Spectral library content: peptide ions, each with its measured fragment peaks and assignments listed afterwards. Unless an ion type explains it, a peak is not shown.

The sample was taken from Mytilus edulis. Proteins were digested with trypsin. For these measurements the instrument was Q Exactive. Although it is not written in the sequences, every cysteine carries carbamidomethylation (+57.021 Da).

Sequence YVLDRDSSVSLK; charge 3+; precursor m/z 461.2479
(129.102 15) <y1-18>
(130.086 16) <y1-17>
(136.075 100) <imm(Y)>
(147.112 21) <y1>
(235.143 38) <a2>
(242.185 2) <y2-18>
(260.196 6) <y2>
(263.137 5) <b2>
(347.227 6) <y3>
(446.246 5) <y8(2+)>
(500.245 2) <internal-LDRD>
(503.759 4) <y9(2+)>
(551.293 3) <y10-18(2+)>
(560.301 31) <y10(2+)>
(609.834 14) <y11(2+)>
(989.485 2) <y9-17>
Posterior probability: 0.99

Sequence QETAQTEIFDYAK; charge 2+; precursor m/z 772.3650
(120.081 69) <imm(F)>
(129.102 100) <y1-18>
(130.086 49) <y1-17>
(136.075 91) <imm(Y)>
(147.112 58) <y1>
(218.149 39) <y2>
(230.113 38) <a2>
(240.096 37) <b2-18>
(241.081 31) <b2-17>
(258.107 39) <b2>
(342.128 46) <b3-17>
(381.210 50) <y3>
(496.238 49) <y4>
(643.305 71) <y5>
(756.387 50) <y6>
(763.359 29) <parent-18(2+)>
(770.323 31) <b7-18>
(986.487 67) <y8>
(1097.511 28) <y9-17>
(1114.533 26) <y9>
(1145.496 38) <b10-18>
(1185.567 36) <y10>
(1286.626 48) <y11>
Posterior probability: 0.99

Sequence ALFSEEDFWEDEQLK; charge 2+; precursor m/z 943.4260
(147.113 64) <y1>
(157.133 32) <a2>
(185.128 29) <b2>
(199.072 16) <internal-SE-18>
(217.079 21) <internal-SE>
(258.106 19) <internal-EQ>
(261.159 20) <internal-LF>
(517.294 28) <y4>
(632.318 30) <y5>
(761.357 22) <y6>
(947.442 77) <y7>
(1094.513 27) <y8>
(1209.531 82) <y9>
(1338.576 86) <y10>
(1467.639 42) <y11>
(1554.657 100) <y12>
Posterior probability: 0.99

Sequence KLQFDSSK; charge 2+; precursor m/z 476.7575
(84.045 15) <imm(Q-17)>
(84.081 100) <imm(K-17)>
(86.097 46) <imm(L/I)>
(88.040 6) <imm(D)>
(101.071 12) <imm(Q)>
(101.108 7) <a1>
(120.081 51) <imm(F)>
(129.102 96) <y1-18>
(130.086 15) <y1-17>
(147.113 23) <y1>
(234.144 7) <y2>
(321.177 10) <y3>
(347.167 11) <y6-18(2+)>
(436.201 10) <y4>
(583.270 7) <y5>
(694.304 7) <y6-17>
(711.327 7) <y6>
(824.402 9) <y7>
Posterior probability: 0.99

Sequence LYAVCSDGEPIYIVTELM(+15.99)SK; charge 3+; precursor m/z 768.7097
(183.148 39) <internal-PI-28>
(201.122 26) <internal-VT>
(211.143 14) <internal-PI>
(249.159 88) <a2>
(277.153 63) <b2>
(284.123 30) <internal-GEP>
(312.154 14) <y5(2+)>
(348.190 40) <b3>
(381.177 36) <y3>
(399.149 30) <internal-DGEP>
(430.265 14) <y4-64>
(447.256 14) <b4>
(494.262 38) <y4>
(623.308 39) <y5>
(660.354 61) <y6-64>
(724.351 100) <y6>
(759.421 57) <y7-64>
(823.422 97) <y7>
(936.506 48) <y8>
(995.410 90) <b9>
(1099.560 52) <y9>
(1205.548 37) <b11>
Posterior probability: 0.99

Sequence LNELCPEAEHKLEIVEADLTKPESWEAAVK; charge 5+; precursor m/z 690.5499
(244.091 15) <internal-NE>
(246.180 7) <y2>
(274.120 8) <internal-LC>
(317.216 5) <y3>
(340.148 11) <b3-17>
(357.176 31) <b3>
(388.253 12) <y4>
(453.233 5) <b4-17>
(508.755 8) <y9(2+)>
(517.293 6) <y5>
(572.800 8) <y10(2+)>
(679.869 9) <y12(2+)>
(692.334 8) <internal-PEAEHK>
(700.288 7) <internal-PESWEA>
(737.376 11) <y13(2+)>
(737.880 12) <y13(2+) isotope>
(772.896 18) <y14(2+)>
(790.406 9) <y7>
(828.407 7) <y15-18(2+)>
(837.420 17) <y15(2+)>
(886.953 8) <y16(2+)>
(919.450 6) <y8>
(940.489 11) <y25(3+)>
(1016.500 100) <y9>
(1144.593 14) <y10>
(1245.642 11) <y11>
Posterior probability: 0.99